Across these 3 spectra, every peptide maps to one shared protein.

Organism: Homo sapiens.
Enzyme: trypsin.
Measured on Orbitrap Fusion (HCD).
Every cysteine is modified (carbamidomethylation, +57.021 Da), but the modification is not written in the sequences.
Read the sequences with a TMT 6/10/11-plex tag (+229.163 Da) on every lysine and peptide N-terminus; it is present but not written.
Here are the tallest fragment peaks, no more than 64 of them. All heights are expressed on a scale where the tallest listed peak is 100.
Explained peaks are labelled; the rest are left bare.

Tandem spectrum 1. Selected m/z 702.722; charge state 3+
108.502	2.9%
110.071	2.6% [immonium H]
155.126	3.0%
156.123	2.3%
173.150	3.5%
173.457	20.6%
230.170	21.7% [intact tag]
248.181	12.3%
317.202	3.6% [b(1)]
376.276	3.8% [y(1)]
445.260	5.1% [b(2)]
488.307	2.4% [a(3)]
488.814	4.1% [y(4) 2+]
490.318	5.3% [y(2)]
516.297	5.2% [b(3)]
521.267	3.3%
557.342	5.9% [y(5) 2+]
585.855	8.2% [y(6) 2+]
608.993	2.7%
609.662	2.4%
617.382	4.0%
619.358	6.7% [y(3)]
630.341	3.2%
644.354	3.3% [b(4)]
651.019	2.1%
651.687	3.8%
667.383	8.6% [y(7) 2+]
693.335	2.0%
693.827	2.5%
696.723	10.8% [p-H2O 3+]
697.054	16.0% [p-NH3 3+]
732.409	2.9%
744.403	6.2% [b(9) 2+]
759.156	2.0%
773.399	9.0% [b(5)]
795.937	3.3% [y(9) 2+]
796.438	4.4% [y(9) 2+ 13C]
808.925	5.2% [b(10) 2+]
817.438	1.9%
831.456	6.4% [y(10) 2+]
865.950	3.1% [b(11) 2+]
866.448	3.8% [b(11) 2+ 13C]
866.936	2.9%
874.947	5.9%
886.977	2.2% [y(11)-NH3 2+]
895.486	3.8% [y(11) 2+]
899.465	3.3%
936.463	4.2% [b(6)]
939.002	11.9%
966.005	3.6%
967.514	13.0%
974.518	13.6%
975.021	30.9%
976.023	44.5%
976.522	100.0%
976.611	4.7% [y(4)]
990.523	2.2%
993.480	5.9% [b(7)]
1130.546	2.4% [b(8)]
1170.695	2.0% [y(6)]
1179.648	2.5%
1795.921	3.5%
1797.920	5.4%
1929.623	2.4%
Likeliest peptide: SQAQEYGHKENK [very high]

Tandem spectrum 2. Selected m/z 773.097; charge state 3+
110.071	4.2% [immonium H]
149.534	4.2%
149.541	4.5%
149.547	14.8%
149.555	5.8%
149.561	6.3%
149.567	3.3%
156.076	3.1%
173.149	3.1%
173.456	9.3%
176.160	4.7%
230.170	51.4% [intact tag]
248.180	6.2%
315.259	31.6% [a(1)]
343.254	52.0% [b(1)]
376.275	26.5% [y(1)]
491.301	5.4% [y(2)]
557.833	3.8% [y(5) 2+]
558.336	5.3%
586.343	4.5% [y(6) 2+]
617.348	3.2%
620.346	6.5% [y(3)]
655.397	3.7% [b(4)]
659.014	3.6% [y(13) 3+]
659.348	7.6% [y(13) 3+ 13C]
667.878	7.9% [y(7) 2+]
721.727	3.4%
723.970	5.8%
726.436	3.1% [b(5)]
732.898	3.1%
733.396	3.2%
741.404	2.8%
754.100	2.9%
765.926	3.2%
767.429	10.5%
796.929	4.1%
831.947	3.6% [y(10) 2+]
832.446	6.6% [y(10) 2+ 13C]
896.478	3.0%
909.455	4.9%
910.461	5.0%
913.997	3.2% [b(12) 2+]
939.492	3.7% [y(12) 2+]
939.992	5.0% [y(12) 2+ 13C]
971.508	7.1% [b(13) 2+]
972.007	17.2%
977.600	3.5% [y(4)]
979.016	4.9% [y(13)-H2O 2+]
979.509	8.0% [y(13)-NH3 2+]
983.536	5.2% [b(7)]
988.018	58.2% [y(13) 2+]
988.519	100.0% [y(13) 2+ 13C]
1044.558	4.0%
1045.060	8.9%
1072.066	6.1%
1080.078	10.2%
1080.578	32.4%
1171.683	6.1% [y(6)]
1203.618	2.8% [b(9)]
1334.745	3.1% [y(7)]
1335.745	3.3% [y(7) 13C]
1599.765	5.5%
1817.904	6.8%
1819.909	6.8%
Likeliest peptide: IPSQAQEYGHKEN[Deamidated]K [very high]

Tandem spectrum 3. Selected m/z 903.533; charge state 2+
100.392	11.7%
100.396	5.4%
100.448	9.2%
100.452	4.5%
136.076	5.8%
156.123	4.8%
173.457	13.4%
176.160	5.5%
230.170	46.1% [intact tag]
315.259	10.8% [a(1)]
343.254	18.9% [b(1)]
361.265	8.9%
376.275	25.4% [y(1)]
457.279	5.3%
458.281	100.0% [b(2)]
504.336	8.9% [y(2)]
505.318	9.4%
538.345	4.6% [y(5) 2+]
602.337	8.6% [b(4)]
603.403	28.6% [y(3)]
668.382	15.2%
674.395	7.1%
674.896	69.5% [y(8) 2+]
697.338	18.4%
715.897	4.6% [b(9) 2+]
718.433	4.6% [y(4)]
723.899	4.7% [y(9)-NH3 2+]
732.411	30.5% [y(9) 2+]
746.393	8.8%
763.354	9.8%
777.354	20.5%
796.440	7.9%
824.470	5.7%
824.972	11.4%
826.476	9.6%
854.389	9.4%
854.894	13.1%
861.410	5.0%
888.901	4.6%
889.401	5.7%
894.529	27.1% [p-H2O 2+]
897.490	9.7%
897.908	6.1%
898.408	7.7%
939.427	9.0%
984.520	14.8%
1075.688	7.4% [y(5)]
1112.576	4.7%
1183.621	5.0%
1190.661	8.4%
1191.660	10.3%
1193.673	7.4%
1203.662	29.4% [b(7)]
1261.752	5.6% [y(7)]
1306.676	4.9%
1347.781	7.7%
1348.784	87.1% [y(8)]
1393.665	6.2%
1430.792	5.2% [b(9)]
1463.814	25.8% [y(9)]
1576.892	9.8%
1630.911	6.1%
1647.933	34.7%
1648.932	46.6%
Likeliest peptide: LN[Deamidated]SGEKDVQK [very high]

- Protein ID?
  Semenogelin-2 (SEMG2, Q02383).

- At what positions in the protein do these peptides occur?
  IPSQAQEYGHKENK (392-405), SQAQEYGHKENK (394-405), LNSGEKDVQK (418-427).

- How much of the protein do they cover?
  They cover 24 of 582 residues (4%).